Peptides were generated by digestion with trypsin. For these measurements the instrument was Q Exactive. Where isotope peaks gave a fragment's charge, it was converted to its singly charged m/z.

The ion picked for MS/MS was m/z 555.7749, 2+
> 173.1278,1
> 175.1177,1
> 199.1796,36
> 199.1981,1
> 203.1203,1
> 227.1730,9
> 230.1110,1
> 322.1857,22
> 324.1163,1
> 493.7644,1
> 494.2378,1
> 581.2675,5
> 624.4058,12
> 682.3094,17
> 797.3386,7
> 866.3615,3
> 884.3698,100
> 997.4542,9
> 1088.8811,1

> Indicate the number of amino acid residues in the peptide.
Its length is 10 residues.

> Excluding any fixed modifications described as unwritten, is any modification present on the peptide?
No modification to report.

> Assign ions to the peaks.
mz,ion
175.1177,y1 +R
322.1857,y2 +F
494.2378,y4 +GD
581.2675,y5 +S
682.3094,y6 +T
797.3386,y7 +D
884.3698,y8 +S
997.4542,y9 +I
227.1730,b2 +II
866.3615,y8-H2O
199.1796,a2

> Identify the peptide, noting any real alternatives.
IISDTSGDFR (99%)

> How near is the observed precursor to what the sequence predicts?
Calculation gives m/z 555.7749, hence an error of 0.0 ppm.

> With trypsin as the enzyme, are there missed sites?
Missed cleavages: none.

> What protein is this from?
Annexin A2 (ANXA2, P07355), residues 159 to 168; number of other genes with the same peptide: 1.

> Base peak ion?
m/z 884.3698 is labelled y8, which refers to the last 8 residues (SDTSGDFR), charge 1+.